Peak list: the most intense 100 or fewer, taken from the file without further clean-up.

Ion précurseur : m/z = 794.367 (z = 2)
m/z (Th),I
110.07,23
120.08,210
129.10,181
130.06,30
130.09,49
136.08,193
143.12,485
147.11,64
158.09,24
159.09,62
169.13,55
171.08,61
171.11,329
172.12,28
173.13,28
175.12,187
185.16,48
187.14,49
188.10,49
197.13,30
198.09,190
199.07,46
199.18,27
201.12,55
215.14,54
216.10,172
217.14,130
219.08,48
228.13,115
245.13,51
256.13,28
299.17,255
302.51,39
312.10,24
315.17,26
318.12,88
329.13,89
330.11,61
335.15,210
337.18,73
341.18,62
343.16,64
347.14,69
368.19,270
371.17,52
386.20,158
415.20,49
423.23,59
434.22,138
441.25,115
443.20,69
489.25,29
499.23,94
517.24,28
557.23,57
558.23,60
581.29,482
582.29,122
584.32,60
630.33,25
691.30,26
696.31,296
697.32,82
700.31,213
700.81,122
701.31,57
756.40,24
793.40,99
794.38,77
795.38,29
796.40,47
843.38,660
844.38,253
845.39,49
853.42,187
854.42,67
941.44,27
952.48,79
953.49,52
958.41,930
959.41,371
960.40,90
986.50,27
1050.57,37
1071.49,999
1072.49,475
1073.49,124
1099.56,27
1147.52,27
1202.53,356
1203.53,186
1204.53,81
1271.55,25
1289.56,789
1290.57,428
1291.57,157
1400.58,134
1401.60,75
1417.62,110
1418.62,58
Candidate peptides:
1) AVQSMLDFDFVC[Carbamidomethyl]R | confident, 99%
PTMs: carbamidomethylation on C12 | Intensity explained: 77% | Neutral mass: 1586.719 Da | Order not fixed by the main ion series: A1-V2
Annotated peaks:
120.08	F immonium
143.12	a2
158.09	y1-NH3
171.11	b2
172.12	b2 isotope
175.12	y1
188.10	internal QS-CO
198.09	internal QS-H2O
216.10	internal QS
219.08	internal SM
228.13	internal VQ
299.17	b3
315.17	internal VQS
318.12	y2-NH3
329.13	internal QSM-H2O
335.15	y2
347.14	internal QSM
368.19	b4-H2O
386.20	b4
434.22	y3
489.25	a5
499.23	b5-H2O
517.24	b5
581.29	y4
582.29	y4 isotope
630.33	b6
696.31	y5
697.32	y5 isotope
700.31	y11-H2O++
700.81	y11-H2O++ isotope
701.31	y11-H2O++ 2nd isotope
843.38	y6
844.38	y6 isotope
845.39	y6 2nd isotope
958.41	y7
959.41	y7 isotope
1071.49	y8
1072.49	y8 isotope
1073.49	y8 2nd isotope
1202.53	y9
1203.53	y9 isotope
1204.53	y9 2nd isotope
1271.55	y10-H2O
1289.56	y10
1290.57	y10 isotope
1291.57	y10 2nd isotope
1417.62	y11
1418.62	y11 isotope
Probable second peptide in the scan: MLENFVGPDVFYR [z=2] - b2 245.13, y4 584.32, y6 796.40, y7 853.42, y8 952.48, y9 1099.56

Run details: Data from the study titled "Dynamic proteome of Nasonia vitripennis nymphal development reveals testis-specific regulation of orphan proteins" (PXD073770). The analysed material came from Nasonia vitripennis. Protease: trypsin. Instrument: Q Exactive HF.